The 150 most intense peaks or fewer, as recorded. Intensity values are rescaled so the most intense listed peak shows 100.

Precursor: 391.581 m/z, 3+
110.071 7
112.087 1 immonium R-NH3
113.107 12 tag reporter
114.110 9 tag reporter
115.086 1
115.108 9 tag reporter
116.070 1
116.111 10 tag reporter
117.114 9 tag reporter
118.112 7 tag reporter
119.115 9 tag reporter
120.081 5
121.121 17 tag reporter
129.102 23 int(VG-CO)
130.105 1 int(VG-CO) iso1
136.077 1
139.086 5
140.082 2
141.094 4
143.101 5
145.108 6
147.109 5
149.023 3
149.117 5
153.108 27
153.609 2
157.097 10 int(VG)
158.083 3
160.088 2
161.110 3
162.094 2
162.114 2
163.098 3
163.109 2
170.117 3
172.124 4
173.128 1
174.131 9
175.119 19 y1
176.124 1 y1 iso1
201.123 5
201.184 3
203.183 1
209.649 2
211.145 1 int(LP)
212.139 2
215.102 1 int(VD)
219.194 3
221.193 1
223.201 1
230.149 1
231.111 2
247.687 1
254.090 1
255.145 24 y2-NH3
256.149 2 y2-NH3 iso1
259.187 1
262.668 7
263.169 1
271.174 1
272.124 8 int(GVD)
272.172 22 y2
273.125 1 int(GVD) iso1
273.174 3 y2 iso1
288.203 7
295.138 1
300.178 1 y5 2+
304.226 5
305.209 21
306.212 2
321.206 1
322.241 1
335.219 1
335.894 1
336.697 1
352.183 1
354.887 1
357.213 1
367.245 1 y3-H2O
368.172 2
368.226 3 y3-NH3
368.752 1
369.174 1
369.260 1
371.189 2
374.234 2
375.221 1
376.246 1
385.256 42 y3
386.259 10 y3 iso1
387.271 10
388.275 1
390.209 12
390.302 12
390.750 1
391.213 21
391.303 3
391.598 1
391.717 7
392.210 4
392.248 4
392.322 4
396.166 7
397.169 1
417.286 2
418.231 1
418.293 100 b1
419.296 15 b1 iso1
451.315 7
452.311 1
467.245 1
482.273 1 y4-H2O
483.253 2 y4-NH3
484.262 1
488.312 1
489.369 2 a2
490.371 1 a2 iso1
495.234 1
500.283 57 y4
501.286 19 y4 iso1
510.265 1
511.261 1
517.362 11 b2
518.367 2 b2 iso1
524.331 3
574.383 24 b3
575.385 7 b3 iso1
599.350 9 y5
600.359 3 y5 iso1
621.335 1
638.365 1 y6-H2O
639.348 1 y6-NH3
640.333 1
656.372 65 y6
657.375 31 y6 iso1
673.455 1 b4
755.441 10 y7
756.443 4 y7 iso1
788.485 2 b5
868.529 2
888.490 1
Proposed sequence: [iTRAQ8plex]-LVGVDLPR [very strong, 99%]
Mods: an iTRAQ 8-plex tag on the N-terminus
Backbone bonds with an ion: 7 of 7
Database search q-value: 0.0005
Source protein: Small ribosomal subunit protein uS13c (rps13, A0T0J8)
Organism: Phaeodactylum tricornutum

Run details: Organism of origin: Phaeodactylum tricornutum. Recorded for this sample: material: cells. Protease used: trypsin. The data come from LTQ Orbitrap Velos.